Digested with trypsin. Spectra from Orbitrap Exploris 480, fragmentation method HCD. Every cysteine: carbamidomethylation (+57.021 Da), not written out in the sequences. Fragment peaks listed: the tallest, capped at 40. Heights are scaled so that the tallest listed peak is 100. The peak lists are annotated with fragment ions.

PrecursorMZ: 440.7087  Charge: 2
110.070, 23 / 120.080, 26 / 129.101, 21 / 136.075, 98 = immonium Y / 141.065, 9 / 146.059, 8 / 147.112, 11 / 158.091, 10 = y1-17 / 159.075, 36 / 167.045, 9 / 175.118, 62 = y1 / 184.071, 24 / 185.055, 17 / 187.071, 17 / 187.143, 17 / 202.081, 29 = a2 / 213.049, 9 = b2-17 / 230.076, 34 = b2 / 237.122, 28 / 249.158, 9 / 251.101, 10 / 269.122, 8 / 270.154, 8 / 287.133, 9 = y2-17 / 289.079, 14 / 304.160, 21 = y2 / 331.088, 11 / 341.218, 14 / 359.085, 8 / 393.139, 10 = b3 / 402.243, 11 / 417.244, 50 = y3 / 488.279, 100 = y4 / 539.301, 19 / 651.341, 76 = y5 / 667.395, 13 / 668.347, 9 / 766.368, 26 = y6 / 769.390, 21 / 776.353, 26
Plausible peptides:
#1 NDYALER, 99%
Modified residues: none
Precursor error: -6.6 ppm
Explained intensity: 56%
Bond coverage: 6 of 6
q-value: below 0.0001